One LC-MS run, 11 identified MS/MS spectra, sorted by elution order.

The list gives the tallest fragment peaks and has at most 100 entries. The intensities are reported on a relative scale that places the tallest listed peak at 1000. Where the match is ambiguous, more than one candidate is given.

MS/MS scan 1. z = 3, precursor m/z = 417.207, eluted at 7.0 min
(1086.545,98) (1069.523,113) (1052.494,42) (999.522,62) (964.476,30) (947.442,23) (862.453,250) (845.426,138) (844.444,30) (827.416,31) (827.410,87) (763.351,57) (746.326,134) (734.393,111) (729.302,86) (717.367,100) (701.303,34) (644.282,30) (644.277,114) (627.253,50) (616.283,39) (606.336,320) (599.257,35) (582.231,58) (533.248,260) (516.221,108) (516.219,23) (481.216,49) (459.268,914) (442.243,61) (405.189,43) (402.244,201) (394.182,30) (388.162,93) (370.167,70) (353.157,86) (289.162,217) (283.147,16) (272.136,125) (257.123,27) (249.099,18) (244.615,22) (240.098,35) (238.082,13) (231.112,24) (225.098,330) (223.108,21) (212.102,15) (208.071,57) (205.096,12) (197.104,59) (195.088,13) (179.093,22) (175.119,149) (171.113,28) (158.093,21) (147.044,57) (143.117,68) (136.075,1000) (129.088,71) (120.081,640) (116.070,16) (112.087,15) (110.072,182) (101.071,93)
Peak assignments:
| m/z | ion |
|---|---|
| 101.071 | imm Q |
| 110.072 | imm H |
| 112.087 | imm R-NH3 |
| 120.081 | imm F |
| 136.075 | imm Y |
| 143.117 | internal GL-CO |
| 158.093 | y1-NH3 |
| 171.113 | internal GL |
| 175.119 | y1 |
| 197.104 | internal SH-CO |
| 205.096 | internal FG |
| 223.108 | a2 |
| 225.098 | internal SH |
| 257.123 | internal QQ |
| 272.136 | y2-NH3 |
| 289.162 | y2 |
| 353.157 | internal SHQ |
| 388.162 | b3 |
| 394.182 | internal HQQ |
| 402.244 | y3 |
| 442.243 | y4-NH3 |
| 459.268 | y4 |
| 481.216 | internal SHQQ |
| 516.221 | b4 |
| 606.336 | y5 |
| 616.283 | a5 |
| 627.253 | b5-NH3 |
| 644.277 | b5 |
| 717.367 | y6-NH3 |
| 734.393 | y6 |
| 845.426 | y7-NH3 |
| 862.453 | y7 |
| 999.522 | y8 |
| 1069.523 | y9-NH3 |
| 1086.545 | y9 |
Peptide: YSHQQFGLNR, near certain

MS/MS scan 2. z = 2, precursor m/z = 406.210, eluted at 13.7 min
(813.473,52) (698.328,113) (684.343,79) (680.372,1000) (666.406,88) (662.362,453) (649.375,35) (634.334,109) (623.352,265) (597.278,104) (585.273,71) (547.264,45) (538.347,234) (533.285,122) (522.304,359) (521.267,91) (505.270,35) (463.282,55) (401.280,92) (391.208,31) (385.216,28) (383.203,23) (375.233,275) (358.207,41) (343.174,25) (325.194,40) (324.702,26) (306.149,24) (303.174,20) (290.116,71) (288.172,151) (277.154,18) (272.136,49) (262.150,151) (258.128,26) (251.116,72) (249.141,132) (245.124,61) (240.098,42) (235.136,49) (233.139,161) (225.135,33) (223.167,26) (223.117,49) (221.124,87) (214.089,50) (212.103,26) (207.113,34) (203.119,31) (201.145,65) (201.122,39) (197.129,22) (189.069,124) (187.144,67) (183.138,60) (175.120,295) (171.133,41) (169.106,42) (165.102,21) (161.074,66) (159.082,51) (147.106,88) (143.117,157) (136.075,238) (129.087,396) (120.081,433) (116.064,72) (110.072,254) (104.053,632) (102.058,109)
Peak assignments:
| m/z | ion |
|---|---|
| 104.053 | imm M |
| 120.081 | imm F |
| 161.074 | a2 |
| 175.120 | y1 |
| 189.069 | b2 |
| 201.122 | internal IS |
| 245.124 | y2-NH3 |
| 262.150 | y2 |
| 290.116 | b3 |
| 303.174 | y5-H2O++ |
| 358.207 | y3-NH3 |
| 375.233 | y3 |
| 505.270 | y4-NH3 |
| 522.304 | y4 |
| 623.352 | y5 |
| 662.362 | y6-H2O |
| 680.372 | y6 |
Peptide: MGTFISR, near certain

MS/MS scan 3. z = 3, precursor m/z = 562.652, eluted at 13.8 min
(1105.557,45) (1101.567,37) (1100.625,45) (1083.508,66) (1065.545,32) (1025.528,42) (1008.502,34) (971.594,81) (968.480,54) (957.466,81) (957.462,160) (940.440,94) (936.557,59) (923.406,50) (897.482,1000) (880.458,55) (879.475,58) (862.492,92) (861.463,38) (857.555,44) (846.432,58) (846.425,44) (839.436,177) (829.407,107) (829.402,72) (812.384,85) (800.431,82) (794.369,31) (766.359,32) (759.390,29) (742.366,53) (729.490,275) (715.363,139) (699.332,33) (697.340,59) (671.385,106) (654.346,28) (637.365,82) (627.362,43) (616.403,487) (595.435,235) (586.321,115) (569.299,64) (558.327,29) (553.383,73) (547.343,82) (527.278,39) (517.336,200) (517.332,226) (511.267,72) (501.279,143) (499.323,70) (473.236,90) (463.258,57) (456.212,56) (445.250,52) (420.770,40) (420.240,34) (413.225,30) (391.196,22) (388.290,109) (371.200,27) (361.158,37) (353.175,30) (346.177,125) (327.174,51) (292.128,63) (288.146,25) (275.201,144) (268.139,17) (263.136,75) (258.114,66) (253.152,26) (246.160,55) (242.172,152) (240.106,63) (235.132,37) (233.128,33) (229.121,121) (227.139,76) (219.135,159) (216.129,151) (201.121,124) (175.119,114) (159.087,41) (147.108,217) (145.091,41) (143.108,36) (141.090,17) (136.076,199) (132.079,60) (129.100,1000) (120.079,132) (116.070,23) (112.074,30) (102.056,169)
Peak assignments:
| m/z | ion |
|---|---|
| 102.056 | imm E |
| 388.290 | y3 |
| 420.770 | y7-NH3++ |
| 499.323 | y4-H2O |
| 517.332 | y4 |
| 616.403 | y5 |
| 729.490 | y6 |
| 812.384 | b7-NH3 |
| 829.407 | b7 |
| 857.555 | y7 |
| 940.440 | b8-NH3 |
| 957.462 | b8 |
Peptide: SKDQLEQQLVELKK, very likely
Another precursor seems to contribute: VTATDLDEPDTLHTR/3 at m/z 561.94, with y1 175.119, y3 413.225, y5 627.362, y7 839.436, y8 968.480, y9 1083.508

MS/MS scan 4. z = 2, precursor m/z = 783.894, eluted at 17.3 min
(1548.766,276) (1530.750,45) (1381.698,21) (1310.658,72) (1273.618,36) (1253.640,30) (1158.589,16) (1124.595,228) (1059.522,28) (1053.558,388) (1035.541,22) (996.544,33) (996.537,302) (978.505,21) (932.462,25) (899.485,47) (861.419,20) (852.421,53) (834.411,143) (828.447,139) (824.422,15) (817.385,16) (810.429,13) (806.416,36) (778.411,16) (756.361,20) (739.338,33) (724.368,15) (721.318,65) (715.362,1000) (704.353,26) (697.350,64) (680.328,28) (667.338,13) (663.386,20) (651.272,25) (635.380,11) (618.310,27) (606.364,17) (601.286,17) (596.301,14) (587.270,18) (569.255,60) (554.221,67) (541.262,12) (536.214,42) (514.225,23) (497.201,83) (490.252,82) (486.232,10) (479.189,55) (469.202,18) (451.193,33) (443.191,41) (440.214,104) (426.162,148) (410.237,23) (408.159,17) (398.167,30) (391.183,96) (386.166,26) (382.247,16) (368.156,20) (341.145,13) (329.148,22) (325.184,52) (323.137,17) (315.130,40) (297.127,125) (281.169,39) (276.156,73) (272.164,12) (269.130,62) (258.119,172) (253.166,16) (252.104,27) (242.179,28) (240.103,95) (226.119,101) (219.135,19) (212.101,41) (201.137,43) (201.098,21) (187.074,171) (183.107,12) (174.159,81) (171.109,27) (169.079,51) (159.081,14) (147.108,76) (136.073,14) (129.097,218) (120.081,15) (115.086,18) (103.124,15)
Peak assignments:
| m/z | ion |
|---|---|
| 187.074 | internal GE |
| 226.119 | internal PQ |
| 276.156 | y2 |
| 315.130 | internal GAGE |
| 329.148 | internal AGEA |
| 391.183 | y3 |
| 410.237 | internal ALPQ |
| 426.162 | b5-NH3 |
| 440.214 | internal PQVD |
| 443.191 | b5 |
| 486.232 | a6 |
| 490.252 | y4 |
| 497.201 | b6-NH3 |
| 514.225 | b6 |
| 554.221 | b7-NH3 |
| 569.255 | internal PQVDE |
| 601.286 | y5-NH3 |
| 606.364 | internal PALPQV |
| 618.310 | y5 |
| 651.272 | b8-NH3 |
| 697.350 | y6-H2O |
| 715.362 | y6 |
| 739.338 | b9 |
| 810.429 | y7-H2O |
| 824.422 | a10 |
| 828.447 | y7 |
| 834.411 | b10-H2O |
| 852.421 | b10 |
| 899.485 | y8 |
| 996.537 | y9 |
| 1035.541 | y10-H2O |
| 1053.558 | y10 |
| 1059.522 | b12-H2O |
| 1124.595 | y11 |
| 1158.589 | b13-H2O |
| 1253.640 | y12 |
| 1273.618 | b14-H2O |
| 1310.658 | y13 |
| 1381.698 | y14 |
Peptide: QGAGEAGPALPQVDEK, near certain

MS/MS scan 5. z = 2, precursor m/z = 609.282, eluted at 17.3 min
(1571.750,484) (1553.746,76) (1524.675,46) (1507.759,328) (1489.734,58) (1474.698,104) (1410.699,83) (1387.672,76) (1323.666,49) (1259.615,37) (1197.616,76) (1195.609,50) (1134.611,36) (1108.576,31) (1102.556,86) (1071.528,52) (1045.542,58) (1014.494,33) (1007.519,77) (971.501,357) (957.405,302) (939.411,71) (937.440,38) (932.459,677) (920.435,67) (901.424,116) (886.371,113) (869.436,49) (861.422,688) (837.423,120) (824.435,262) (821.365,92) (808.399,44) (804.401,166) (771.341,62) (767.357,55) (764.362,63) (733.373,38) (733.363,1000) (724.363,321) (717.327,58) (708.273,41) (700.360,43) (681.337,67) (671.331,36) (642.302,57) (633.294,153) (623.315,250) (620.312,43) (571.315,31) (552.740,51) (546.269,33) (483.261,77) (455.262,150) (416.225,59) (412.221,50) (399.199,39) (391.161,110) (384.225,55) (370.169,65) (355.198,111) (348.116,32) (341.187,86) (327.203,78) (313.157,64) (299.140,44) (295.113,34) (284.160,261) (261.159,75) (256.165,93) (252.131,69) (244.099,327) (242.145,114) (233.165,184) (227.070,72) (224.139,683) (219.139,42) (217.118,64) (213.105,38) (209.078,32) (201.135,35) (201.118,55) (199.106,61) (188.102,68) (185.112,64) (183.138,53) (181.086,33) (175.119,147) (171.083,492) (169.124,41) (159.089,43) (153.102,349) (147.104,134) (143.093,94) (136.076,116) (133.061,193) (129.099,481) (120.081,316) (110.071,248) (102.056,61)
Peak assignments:
| m/z | ion |
|---|---|
| 102.056 | imm E |
| 110.071 | imm H |
| 120.081 | imm F |
| 233.165 | a2 |
| 261.159 | b2 |
| 552.740 | y9++ |
| 642.302 | y5 |
| 771.341 | y6 |
| 886.371 | y7 |
| 957.405 | y8 |
Peptide: IFADEWDHGK, very likely

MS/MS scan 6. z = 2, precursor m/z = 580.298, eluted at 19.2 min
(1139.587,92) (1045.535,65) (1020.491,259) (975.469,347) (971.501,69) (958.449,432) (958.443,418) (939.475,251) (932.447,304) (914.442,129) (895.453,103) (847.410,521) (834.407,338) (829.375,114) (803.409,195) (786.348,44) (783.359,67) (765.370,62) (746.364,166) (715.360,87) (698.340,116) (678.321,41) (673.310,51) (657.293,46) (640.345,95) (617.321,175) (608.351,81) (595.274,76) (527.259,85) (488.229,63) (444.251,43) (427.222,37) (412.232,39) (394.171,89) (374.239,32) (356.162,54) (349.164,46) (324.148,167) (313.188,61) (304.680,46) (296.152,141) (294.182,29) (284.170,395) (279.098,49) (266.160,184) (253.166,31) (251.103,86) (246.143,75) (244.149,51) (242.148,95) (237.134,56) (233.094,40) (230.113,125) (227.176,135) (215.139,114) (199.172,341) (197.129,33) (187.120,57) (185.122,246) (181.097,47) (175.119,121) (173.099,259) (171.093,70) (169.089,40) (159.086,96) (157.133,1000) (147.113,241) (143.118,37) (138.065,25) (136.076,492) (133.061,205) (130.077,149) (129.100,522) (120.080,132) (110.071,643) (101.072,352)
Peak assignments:
| m/z | ion |
|---|---|
| 101.072 | imm Q |
| 110.071 | imm H |
| 120.080 | imm F |
| 147.113 | y1 |
| 157.133 | a2 |
| 266.160 | y2-H2O |
| 284.170 | y2 |
| 313.188 | b3 |
| 617.321 | y4 |
| 746.364 | y5 |
| 847.410 | y6 |
| 958.443 | y7-NH3 |
| 975.469 | y7 |
Peptide: AIQTEFWHK, near certain

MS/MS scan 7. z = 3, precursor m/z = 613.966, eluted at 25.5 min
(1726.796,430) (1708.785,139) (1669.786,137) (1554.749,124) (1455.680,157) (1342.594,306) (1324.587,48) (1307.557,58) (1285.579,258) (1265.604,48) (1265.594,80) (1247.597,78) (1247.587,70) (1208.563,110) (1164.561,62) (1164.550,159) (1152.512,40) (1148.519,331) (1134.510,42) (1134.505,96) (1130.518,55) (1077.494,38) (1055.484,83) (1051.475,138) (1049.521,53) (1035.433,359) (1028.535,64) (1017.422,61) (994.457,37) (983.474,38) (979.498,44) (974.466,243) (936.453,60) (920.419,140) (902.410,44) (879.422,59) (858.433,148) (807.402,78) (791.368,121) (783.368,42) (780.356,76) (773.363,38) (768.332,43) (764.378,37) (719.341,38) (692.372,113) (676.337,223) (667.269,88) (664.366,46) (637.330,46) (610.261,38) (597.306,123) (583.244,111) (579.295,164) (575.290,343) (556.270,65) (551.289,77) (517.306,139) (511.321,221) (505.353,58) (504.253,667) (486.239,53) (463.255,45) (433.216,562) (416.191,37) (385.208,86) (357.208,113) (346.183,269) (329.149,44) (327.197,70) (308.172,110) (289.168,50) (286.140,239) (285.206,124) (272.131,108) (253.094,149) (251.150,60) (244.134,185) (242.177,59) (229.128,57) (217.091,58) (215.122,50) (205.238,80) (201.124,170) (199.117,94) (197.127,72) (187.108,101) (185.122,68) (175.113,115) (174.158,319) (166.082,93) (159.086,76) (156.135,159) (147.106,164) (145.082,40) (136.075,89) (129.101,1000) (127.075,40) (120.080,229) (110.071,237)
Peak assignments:
| m/z | ion |
|---|---|
| 110.071 | imm H |
| 145.082 | y3++ |
| 251.150 | internal HL |
| 286.140 | b3 |
| 308.172 | internal LGH |
| 346.183 | y4 |
| 385.208 | b4 |
| 416.191 | y5-NH3 |
| 433.216 | y5 |
| 486.239 | y6-H2O |
| 504.253 | y6 |
| 575.290 | y7 |
| 676.337 | y8 |
| 692.372 | b7 |
| 719.341 | y15-H2O++ |
| 791.368 | y9 |
| 1017.422 | y11-H2O |
| 1035.433 | y11 |
| 1049.521 | b10 |
| 1130.518 | y12-H2O |
| 1148.519 | y12 |
| 1164.550 | b11 |
| 1247.587 | b12-H2O |
| 1265.604 | b12 |
| 1285.579 | y13 |
| 1324.587 | y14-H2O |
| 1342.594 | y14 |
| 1455.680 | y15 |
| 1554.749 | y16 |
| 1669.786 | y17 |
| 1708.785 | y18-H2O |
| 1726.796 | y18 |
Peptide: IGDVLGHLDEDTAASGGGR, near certain

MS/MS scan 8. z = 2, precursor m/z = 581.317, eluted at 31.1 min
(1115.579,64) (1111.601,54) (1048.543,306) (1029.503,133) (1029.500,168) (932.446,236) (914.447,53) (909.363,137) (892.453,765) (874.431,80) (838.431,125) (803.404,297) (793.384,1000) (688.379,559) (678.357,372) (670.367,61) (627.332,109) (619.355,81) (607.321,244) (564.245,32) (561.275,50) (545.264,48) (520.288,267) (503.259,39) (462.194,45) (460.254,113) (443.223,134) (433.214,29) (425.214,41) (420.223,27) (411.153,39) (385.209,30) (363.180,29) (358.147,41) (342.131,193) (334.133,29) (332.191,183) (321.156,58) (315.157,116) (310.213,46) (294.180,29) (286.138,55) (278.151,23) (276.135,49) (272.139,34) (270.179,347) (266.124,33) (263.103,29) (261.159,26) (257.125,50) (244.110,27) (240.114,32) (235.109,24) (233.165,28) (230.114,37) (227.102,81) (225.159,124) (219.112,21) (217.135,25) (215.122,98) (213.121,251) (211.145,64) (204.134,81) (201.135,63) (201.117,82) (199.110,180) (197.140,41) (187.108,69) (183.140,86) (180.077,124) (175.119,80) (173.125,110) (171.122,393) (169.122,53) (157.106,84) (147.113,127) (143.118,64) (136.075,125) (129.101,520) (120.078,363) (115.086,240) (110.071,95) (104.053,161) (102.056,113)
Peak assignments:
| m/z | ion |
|---|---|
| 129.101 | y1-H2O |
| 143.118 | a2 |
| 147.113 | y1 |
| 187.108 | y2-NH3 |
| 204.134 | y2 |
| 270.179 | b3 |
| 286.138 | internal VDA |
| 332.191 | y3 |
| 385.209 | internal VVDA |
| 443.223 | y4-NH3 |
| 460.254 | y4 |
| 607.321 | y5 |
| 678.357 | y6 |
| 793.384 | y7 |
| 892.453 | y8 |
| 1048.543 | y10 |
Peptide: LGVVDAFQQGK, near certain

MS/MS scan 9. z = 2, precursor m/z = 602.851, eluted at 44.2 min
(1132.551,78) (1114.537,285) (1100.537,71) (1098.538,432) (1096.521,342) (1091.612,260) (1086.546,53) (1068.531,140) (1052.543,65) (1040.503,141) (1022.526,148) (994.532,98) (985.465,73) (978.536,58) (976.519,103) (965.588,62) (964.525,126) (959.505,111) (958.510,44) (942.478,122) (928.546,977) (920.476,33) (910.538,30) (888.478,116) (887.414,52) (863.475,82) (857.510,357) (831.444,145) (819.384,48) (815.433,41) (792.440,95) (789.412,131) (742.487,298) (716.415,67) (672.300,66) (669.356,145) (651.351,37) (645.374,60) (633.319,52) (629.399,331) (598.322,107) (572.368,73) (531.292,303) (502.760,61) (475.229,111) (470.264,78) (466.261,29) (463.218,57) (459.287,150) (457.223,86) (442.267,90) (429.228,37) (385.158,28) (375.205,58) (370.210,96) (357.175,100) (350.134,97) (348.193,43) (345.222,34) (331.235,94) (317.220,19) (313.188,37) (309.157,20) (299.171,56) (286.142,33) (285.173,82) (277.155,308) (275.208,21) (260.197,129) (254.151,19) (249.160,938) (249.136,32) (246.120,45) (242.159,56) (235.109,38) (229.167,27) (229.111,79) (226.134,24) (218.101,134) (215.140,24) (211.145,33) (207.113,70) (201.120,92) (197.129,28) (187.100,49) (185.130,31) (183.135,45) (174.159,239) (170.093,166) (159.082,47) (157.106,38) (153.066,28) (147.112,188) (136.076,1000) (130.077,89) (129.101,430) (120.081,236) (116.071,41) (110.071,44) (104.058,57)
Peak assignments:
| m/z | ion |
|---|---|
| 129.101 | y1-H2O |
| 136.076 | imm Y |
| 147.112 | y1 |
| 185.130 | internal AI |
| 207.113 | internal YA-CO |
| 235.109 | internal YA |
| 249.160 | a2 |
| 260.197 | y2 |
| 277.155 | b2 |
| 286.142 | internal DLG |
| 299.171 | internal GLQ |
| 313.188 | internal LQA |
| 331.235 | y3 |
| 348.193 | b3 |
| 350.134 | internal YAD |
| 357.175 | internal ADLG |
| 370.210 | internal GLQA |
| 442.267 | y4-NH3 |
| 459.287 | y4 |
| 463.218 | b4 |
| 572.368 | y5 |
| 629.399 | y6 |
| 633.319 | b6 |
| 742.487 | y7 |
| 857.510 | y8 |
| 910.538 | y9-H2O |
| 928.546 | y9 |
| 1091.612 | y10 |
Peptide: LYADLGLQAIK, near certain

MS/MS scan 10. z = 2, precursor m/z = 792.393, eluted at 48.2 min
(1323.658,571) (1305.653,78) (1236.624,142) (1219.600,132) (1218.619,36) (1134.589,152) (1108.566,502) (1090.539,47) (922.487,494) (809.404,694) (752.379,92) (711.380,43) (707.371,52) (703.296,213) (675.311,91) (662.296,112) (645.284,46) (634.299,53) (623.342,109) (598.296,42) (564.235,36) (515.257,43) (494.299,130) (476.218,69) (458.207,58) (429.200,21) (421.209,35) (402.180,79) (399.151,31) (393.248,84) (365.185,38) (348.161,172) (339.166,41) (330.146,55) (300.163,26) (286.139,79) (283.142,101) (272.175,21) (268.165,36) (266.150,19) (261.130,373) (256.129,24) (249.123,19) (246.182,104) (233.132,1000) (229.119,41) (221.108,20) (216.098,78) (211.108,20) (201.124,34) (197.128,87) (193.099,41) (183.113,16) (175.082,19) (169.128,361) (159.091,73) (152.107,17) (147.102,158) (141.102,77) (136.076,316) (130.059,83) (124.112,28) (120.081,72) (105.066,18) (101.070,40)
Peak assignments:
| m/z | ion |
|---|---|
| 101.070 | imm Q |
| 120.081 | imm F |
| 159.091 | imm W |
| 183.113 | internal IS-H2O |
| 197.128 | b2-CH4SO |
| 201.124 | internal IS |
| 216.098 | internal SQ |
| 233.132 | a2 |
| 246.182 | y2 |
| 249.123 | internal TF |
| 261.130 | b2 |
| 330.146 | b3-H2O |
| 348.161 | b3 |
| 393.248 | y3 |
| 402.180 | internal SQW |
| 429.200 | internal LGEE |
| 458.207 | b4-H2O |
| 476.218 | b4 |
| 494.299 | y4 |
| 598.296 | b5-CH4SO |
| 623.342 | y5 |
| 634.299 | a5 |
| 662.296 | b5 |
| 711.380 | b6-CH4SO |
| 752.379 | y6 |
| 809.404 | y7 |
| 922.487 | y8 |
| 1108.566 | y9 |
| 1218.619 | y10-H2O |
| 1219.600 | y10-NH3 |
| 1236.624 | y10 |
| 1305.653 | y11-H2O |
| 1323.658 | y11 |
Peptide: M[Oxidation]ISQWLGEETFVK, near certain

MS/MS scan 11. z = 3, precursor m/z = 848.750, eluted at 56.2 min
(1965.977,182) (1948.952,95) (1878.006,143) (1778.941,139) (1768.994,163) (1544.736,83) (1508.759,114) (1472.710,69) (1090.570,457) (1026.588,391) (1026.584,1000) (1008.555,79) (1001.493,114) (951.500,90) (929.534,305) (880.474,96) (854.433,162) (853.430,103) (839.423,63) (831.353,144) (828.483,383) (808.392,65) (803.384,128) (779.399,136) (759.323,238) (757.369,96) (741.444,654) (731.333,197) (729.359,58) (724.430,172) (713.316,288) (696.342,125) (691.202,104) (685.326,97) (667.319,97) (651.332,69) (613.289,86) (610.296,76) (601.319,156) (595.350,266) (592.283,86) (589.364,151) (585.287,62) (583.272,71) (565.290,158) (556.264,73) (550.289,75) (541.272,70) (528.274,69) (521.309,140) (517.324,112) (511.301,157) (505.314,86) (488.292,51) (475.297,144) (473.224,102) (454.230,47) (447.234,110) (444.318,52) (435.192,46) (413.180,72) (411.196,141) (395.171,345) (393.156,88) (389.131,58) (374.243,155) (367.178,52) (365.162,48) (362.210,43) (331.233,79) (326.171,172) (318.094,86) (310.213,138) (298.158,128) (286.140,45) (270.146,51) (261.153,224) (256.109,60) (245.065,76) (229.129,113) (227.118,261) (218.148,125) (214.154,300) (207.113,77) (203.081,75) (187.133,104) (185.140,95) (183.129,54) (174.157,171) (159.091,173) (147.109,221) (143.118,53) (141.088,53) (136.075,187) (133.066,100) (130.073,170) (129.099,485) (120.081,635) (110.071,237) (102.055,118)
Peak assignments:
| m/z | ion |
|---|---|
| 102.055 | imm E |
| 120.081 | imm F |
| 214.154 | a2 |
| 218.148 | y2 |
| 286.140 | internal PTS |
| 318.094 | internal SDD |
| 326.171 | internal PEV |
| 331.233 | y3 |
| 389.131 | internal ASDD |
| 444.318 | y4 |
| 454.230 | internal PTSPA |
| 550.289 | b5-NH3 |
| 556.264 | internal PEVTE |
| 583.272 | internal PTSPAE |
| 651.332 | b6-NH3 |
| 724.430 | y7-NH3 |
| 741.444 | y7 |
| 779.399 | b7-H2O |
| 828.483 | y8 |
| 854.433 | b8 |
| 929.534 | y9 |
| 1001.493 | b9 |
| 1026.584 | y10 |
| 1472.710 | y14 |
Peptide: QLPEVTEGFASDDEPTSPAELLAK, very likely

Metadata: For digestion, trypsin was used.